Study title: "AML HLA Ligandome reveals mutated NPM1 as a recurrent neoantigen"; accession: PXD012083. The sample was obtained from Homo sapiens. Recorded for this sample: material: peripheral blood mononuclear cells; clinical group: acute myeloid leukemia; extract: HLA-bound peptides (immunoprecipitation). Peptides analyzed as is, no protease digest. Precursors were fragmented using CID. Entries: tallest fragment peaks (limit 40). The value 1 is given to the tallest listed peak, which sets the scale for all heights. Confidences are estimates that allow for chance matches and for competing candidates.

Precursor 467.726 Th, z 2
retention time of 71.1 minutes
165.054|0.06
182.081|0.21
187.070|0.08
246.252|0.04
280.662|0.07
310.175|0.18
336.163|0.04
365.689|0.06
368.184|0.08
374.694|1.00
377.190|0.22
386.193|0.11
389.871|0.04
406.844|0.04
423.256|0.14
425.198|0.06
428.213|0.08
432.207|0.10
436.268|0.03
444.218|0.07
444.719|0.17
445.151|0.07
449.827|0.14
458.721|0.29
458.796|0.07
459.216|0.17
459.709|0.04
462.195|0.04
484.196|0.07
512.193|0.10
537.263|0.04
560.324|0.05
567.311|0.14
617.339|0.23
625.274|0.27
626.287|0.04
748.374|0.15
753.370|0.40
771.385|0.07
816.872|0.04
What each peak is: 182.081 y1 +Y, 310.175 y2 +K, 423.256 y3 +L, 560.324 y4 +H, 280.662 y4^2, 617.339 y5 +G, 748.374 y6 +M, 374.694 y6^2, 432.207 y7^2 +D, 187.070 b2 +AD, 512.193 b5 +MGH, 625.274 b6 +L, 753.370 b7 +K, 377.190 b7^2, 368.184 b7-H2O^2, 484.196 a5, 458.721 prec-H2O^2, 459.216 prec-NH3^2, 436.268 GHLK internal
Best candidate: ADMGHLKY
P(correct): 99%
Could also be: -
PTMs: none; Theoretical neutral mass: 933.4378 Da; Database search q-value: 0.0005; Protein match: Proliferating cell nuclear antigen (PCNA, P12004); Taxon: Homo sapiens; Precursor neutral mass: 933.437 Da